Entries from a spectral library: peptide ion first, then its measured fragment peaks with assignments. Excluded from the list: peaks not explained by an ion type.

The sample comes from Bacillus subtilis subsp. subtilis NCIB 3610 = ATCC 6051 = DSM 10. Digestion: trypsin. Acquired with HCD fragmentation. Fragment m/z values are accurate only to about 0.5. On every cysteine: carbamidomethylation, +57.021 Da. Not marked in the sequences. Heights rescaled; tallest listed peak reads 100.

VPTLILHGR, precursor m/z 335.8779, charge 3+
232.10/31 (y2),241.70/17 (y4(2+)),298.17/19 (b3 or y5(2+)),303.00/63 (y8(3+)),354.95/19 (y6(2+)),369.18/77 (y3),370.16/11 (y3 M+1),405.36/22 (y7(2+)),
482.18/100 (y4),483.19/22 (y4 M+1),595.27/94 (y5),596.22/28 (y5 M+1),708.32/44 (y6),709.30/20 (y6 M+1),809.39/37 (y7),810.42/15 (y7 M+1)
Certainty: very strong

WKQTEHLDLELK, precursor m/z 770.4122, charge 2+
242.16/12 (y2-H2O),243.11/13 (y2-NH3),260.19/62 (y2),297.24/9 (b2-H2O),298.18/100 (b2-NH3),315.26/36 (b2),371.24/20 (y3-H2O),389.26/15 (y3),
426.17/8 (b3-NH3),443.21/37 (b3),502.25/26 (y4),503.19/8 (y4 M+1),617.27/21 (y5),618.39/10 (y5 M+1),677.53/32 (y11(2+)),730.33/18 (y6),
761.57/14 (prec-H2O(2+)),867.38/26 (y7),996.54/15 (y8),1097.57/37 (y9),1098.57/13 (y9 M+1),1151.51/10 (b9)
Certainty: very strong

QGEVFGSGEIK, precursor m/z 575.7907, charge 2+
260.19/43 (y2),297.08/18 (b3-H2O),298.10/42 (b3-NH3),315.09/34 (b3),369.00/41 (y7(2+)),396.12/19 (b4-H2O),397.15/21 (b4-NH3),429.16/100 (y4-NH3),
446.25/11 (y4),533.26/15 (y5),566.67/40 (prec-H2O(2+)),590.20/78 (y6),591.18/17 (y6 M+1),737.32/98 (y7),738.37/32 (y7 M+1),836.39/22 (y8)
Certainty: very strong

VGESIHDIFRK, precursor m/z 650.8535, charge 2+
286.11/26 (b3),355.09/20 (b4-H2O),373.20/23 (b4),408.34/37 (y6(2+)),464.80/17 (y7(2+)),508.44/22 (y8(2+)),563.33/33 (y4),564.18/16 (y4 M+1),
601.46/41 (y10(2+)),623.20/10 (b6),642.10/40 (prec-H2O(2+)),678.38/50 (y5),679.45/15 (y5 M+1),738.35/10 (b7),815.53/100 (y6),928.44/17 (y7),
1015.50/13 (y8),1016.56/9 (y8 M+1)
Certainty: very strong

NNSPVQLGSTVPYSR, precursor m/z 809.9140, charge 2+
212.09/23 (b2-NH3),229.13/52 (b2),298.07/8 (b3-H2O),299.05/12 (b3-NH3),316.18/24 (b3),494.16/7 (b5-H2O),504.24/8 (y4-H2O),505.24/16 (y4-NH3),
506.28/5 (y4-NH3 M+1),522.11/100 (y4),523.13/17 (y4 M+1),621.10/14 (y5),621.94/6 (y5 M+1),623.29/10 (b6-NH3),652.39/12 (y12(2+)),695.76/6 (y13(2+)),
722.22/18 (y6),736.36/7 (b7-NH3),753.30/18 (b7),792.35/9 (b8-H2O or y7-NH3),866.31/79 (y8),867.34/25 (y8 M+1),979.50/45 (y9),980.55/11 (y9 M+1),
981.40/20 (b10-NH3),1089.47/6 (y10-H2O),1090.45/6 (y10-NH3),1107.51/37 (y10),1108.50/20 (y10 M+1)
Certainty: very strong